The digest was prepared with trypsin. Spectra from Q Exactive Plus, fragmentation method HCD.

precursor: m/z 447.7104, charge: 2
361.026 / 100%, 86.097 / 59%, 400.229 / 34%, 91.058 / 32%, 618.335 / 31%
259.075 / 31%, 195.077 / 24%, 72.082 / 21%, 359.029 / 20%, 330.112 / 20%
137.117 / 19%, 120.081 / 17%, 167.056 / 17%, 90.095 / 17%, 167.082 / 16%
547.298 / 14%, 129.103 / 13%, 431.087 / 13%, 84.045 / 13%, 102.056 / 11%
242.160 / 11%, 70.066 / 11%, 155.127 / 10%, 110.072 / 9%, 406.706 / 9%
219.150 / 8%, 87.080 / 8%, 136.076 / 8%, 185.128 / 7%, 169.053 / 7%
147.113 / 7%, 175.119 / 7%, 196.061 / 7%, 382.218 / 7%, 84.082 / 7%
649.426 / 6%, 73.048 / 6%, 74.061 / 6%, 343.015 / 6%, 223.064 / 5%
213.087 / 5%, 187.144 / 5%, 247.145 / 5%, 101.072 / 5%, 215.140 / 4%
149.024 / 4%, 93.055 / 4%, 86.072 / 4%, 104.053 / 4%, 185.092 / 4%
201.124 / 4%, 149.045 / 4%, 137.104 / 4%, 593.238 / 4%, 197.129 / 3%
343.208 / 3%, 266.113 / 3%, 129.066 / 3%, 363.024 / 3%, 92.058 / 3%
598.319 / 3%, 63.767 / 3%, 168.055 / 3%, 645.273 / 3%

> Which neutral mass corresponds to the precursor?
893.406 Da, from (m/z − 1.00728) × 2.

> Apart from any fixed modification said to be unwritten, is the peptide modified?
Yes - oxidation on M2 and a heavy SILAC label on K8.

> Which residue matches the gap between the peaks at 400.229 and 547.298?
Gap: 147.069 | Match: phenylalanine (F) | Residue mass: 147.068

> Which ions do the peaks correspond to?
ion	m/z
y1 +K[Label:13C(6)15N(2)]	155.127
y2 +S	242.160
y3 +T	343.208
y4 +G	400.229
y5 +F	547.298
y6 +A	618.335
y1-18	137.117
y4-18	382.218
b2-64	213.087
b2-18	259.075
b3-18	330.112
a1	102.056
imm T	74.061
imm E-18	84.045
imm M	104.053
imm F	120.081

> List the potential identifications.
EM[Oxidation]AFGTSK[Label:13C(6)15N(2)] (prob. 0.99)

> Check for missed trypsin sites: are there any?
There are none.